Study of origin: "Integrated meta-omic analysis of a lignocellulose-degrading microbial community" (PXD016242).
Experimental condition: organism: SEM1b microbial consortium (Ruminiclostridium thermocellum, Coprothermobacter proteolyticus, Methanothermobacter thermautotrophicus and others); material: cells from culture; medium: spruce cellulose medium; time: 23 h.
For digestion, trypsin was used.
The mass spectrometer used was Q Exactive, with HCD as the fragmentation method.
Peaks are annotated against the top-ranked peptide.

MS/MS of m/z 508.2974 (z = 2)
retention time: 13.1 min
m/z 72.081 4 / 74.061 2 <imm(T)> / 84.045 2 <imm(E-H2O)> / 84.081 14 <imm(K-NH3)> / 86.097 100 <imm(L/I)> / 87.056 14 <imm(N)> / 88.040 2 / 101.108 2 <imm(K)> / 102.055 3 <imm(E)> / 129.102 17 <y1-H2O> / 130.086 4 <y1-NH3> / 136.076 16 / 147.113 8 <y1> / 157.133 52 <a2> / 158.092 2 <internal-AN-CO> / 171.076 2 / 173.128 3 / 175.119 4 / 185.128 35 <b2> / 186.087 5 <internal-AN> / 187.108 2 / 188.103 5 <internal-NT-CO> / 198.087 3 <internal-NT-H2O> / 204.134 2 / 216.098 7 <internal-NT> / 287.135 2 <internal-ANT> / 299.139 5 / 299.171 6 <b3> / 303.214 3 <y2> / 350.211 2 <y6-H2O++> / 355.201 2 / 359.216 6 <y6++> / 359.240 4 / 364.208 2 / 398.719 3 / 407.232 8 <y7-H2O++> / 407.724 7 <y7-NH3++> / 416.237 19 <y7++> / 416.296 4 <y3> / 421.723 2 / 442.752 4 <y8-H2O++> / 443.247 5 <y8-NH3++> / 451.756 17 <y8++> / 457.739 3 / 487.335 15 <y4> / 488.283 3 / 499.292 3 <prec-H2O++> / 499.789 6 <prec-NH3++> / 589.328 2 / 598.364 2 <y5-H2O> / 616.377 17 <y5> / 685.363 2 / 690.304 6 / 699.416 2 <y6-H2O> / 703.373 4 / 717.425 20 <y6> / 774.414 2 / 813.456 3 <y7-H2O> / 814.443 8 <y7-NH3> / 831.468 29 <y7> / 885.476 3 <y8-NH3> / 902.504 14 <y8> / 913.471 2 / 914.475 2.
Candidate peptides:
- LANTEALRK, 99%
Modified residues: none | Monoisotopic mass: 1014.5822 Da | Precursor mass error: -1.9 ppm | Share of listed intensity explained: 86% | Bonds covered: 8 of 8 | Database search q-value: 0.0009 | Species: Coprothermobacter proteolyticus | Order not fixed by the main ion series: none